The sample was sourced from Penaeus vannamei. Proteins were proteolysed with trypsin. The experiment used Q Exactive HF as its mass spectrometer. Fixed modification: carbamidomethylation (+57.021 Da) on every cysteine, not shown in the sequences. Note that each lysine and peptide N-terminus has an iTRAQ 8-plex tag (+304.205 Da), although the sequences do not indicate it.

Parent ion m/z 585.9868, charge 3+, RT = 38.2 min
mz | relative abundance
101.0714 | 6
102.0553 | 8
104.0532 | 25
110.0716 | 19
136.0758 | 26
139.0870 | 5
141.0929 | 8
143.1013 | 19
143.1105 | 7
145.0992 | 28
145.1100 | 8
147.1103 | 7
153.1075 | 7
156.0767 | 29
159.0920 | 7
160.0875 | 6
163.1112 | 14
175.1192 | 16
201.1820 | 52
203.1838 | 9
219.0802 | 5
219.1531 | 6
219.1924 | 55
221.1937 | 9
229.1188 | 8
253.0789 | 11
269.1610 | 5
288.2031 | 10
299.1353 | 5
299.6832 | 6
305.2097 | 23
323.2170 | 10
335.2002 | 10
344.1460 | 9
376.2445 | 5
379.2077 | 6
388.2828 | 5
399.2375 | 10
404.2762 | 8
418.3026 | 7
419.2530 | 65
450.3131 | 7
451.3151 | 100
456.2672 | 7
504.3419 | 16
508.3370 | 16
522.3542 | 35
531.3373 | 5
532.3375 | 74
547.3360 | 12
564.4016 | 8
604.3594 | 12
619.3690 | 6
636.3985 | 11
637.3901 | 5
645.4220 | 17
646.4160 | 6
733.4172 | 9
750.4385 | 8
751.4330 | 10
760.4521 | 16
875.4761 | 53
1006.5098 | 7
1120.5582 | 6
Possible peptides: {"NILDDMNNAK": "99%"}
Modified residues: only the fixed ones
Elemental formula: C60[13C]14H126N20[15N]2O24S
Theoretical neutral mass: 1754.9446 Da
Error: -3.5 ppm
Explained intensity: 47%
Cleavages seen: 9 of 9
From protein: Uncharacterized protein (C7M84_018647, A0A423U987)
Position in protein: 386-395
Protein's organism: Penaeus vannamei
Precursor neutral mass: 1754.939 Da
Annotated peaks: 104.05 (immonium M), 229.12 (internal LD), 305.21 (tag ion), 344.15 (internal LDD), 419.25 (b1), 451.32 (y1), 504.34 (a2), 522.35 (y2), 532.34 (b2), 619.37 (y3-NH3), 636.40 (y3), 645.42 (b3), 733.42 (y4-NH3), 750.44 (y4), 760.45 (b4), 875.48 (b5), 1006.51 (b6), 1120.56 (b7)